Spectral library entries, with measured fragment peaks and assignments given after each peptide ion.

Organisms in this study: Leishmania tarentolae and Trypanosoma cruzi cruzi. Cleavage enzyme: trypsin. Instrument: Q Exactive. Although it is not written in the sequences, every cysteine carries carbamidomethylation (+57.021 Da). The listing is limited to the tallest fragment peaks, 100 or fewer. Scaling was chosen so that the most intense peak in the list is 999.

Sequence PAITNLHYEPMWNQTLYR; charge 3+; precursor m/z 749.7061
[157.133,29], [159.092,446] (Imm-W), [169.097,999] (b(2)), [170.060,53], [175.119,164] (y(1))
[178.053,20], [187.144,24] (internal IT-CO), [199.181,20], [201.106,142] (internal PM-CO), [210.025,187]
[214.098,18], [215.139,24] (internal IT), [216.098,66] (internal TN), [223.156,23] (internal LH-CO), [229.100,87] (internal PM)
[243.108,30] (internal NQ), [251.150,40] (internal LH), [254.186,17] (a(3)), [273.134,38] (internal HY-CO), [282.181,161] (b(3))
[284.103,43], [293.114,20] (internal YE), [301.129,110] (internal HY), [311.171,26] (internal ITN-H2O), [318.125,29] (internal MW)
[321.153,58] (y(2)-NH3), [329.181,78] (internal ITN), [338.182,95] (y(2)), [365.224,18], [374.210,56] (b(7)^2)
[383.229,43] (b(4)), [390.167,19] (internal YEP), [400.216,27] (internal AITN), [412.162,51] (internal HYE-H2O), [414.271,20]
[415.177,19] (internal PMW), [430.171,81] (internal HYE), [438.245,37], [442.263,39] (internal ITNL), [451.267,115] (y(3))
[462.236,24], [466.241,94] (internal TNLH), [479.262,18] (b(5)-H2O), [480.244,41] (b(5)-NH3), [497.272,79] (b(5))
[513.305,28], [543.255,30] (internal LHYE), [551.331,51], [552.315,232] (y(4)), [568.788,23] (b(10)^2)
[579.326,82], [582.362,47] (a(6)), [593.329,46] (b(6)-NH3), [601.307,28], [604.794,21] (y(9)^2)
[606.326,18], [610.357,170] (b(6)), [629.305,70], [650.371,59], [657.293,51]
[658.280,21], [662.352,20], [663.347,42] (y(5)-NH3), [680.372,174] (y(5)), [714.392,20]
[719.418,29] (a(7)), [730.364,27], [740.329,17], [742.388,63], [747.413,144] (b(7))
[758.346,129], [777.388,35] (y(6)-NH3), [794.416,448] (y(6)), [805.380,43], [813.422,50]
[855.398,50], [871.432,110], [882.480,25] (a(8)), [910.478,69] (b(8)), [942.469,112]
[963.474,26] (y(7)-NH3), [980.495,374] (y(7)), [1022.494,33] (b(9)-NH3), [1039.522,198] (b(9)), [1067.522,21]
[1075.525,24] (y(17)^2), [1111.534,121] (y(8)), [1158.618,26], [1190.561,18], [1191.562,58] (y(9)-NH3)
[1208.588,719] (y(9)), [1211.577,21], [1267.614,94] (b(11)), [1319.625,31] (y(10)-H2O), [1320.613,40] (y(10)-NH3)
[1337.628,222] (y(10)), [1483.669,23] (y(11)-NH3), [1484.692,23], [1500.692,261] (y(11)), [1637.756,103] (y(12))
Conf.: high

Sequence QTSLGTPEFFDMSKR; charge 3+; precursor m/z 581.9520
[120.081,255] (Imm-F), [124.140,71], [127.023,64], [134.993,182], [140.070,82]
[173.128,120], [175.119,134] (y(1)), [178.053,113], [184.108,79], [185.093,78]
[187.040,65], [197.012,157], [199.108,86], [210.025,999], [212.041,76]
[213.086,73] (b(2)-NH3), [215.023,86], [225.007,188], [227.102,136], [243.017,83]
[259.953,76], [267.997,94], [281.960,84], [333.137,72], [351.148,106]
[371.012,103], [402.913,75], [415.944,153], [521.283,129] (y(4)), [552.274,105]
[578.778,435] (y(9)^2), [636.315,201] (y(5)), [648.805,110] (y(11)-H2O^2), [783.382,230] (y(6)), [787.857,80]
[796.385,130] (b(8)-H2O), [892.363,103], [930.454,261] (y(7)), [1059.503,130] (y(8)), [1156.546,195] (y(9))
Conf.: high

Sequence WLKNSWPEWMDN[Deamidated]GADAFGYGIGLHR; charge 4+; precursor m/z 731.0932
[201.086,104], [201.124,297], [204.969,61], [210.025,739], [211.008,78]
[219.111,55] (internal AF), [226.119,103], [227.101,389] (internal PE), [229.117,100], [241.997,63]
[255.147,97], [272.175,226] (a(2)), [276.651,70], [290.132,80], [300.169,75] (b(2))
[312.176,186] (y(2)), [313.111,95], [359.118,123] (internal DN[Deamidated]GA), [377.202,74], [388.159,72] (internal NSW)
[394.216,138], [413.179,212] (internal WPE), [420.221,75], [425.261,111] (y(3)), [433.157,71]
[436.740,91] (y(8)^2), [442.740,81], [445.188,76], [447.720,56], [465.258,81] (y(4)-NH3)
[474.146,66], [482.281,633] (y(4)), [502.271,67], [510.273,140] (y(9)^2), [516.255,174] (internal KNSW)
[542.309,88] (b(4)), [545.792,107] (y(10)^2), [579.824,74], [595.366,184] (y(5)), [600.302,103]
[603.310,159] (y(11)^2), [612.294,68], [620.013,148], [620.684,106], [629.333,128] (b(5))
[646.961,69], [651.338,82], [652.298,75], [652.390,792] (y(6)), [657.357,140]
[659.248,145] (internal PEWMD), [660.343,277], [667.335,187] (y(13)^2), [711.365,103], [712.949,89]
[716.832,74], [717.381,151], [724.851,297] (y(14)^2), [742.348,114], [755.410,102]
[770.412,84], [773.412,107], [779.082,101], [782.364,324] (y(15)^2), [787.426,108] (a(6))
[797.409,107] (b(6)-H2O), [798.394,116] (b(6)-NH3), [800.490,99], [812.410,79], [815.436,658] (b(6))
[831.431,85], [847.879,197] (y(16)^2), [855.444,99] (y(8)-NH3), [872.472,999] (y(8)), [893.103,97]
[910.441,96], [928.981,71], [940.911,100] (y(17)^2), [1013.515,81] (a(8)), [1017.345,148]
[1019.536,516] (y(9)), [1041.518,271] (b(8)), [1054.463,91], [1075.058,88], [1090.580,360] (y(10))
[1110.592,89], [1114.491,87], [1205.598,136] (y(11)), [1306.615,83], [1333.659,132] (y(13))
[1563.707,95] (y(15)), [1564.714,112] (y(15) 13C), [2080.584,97]
Conf.: high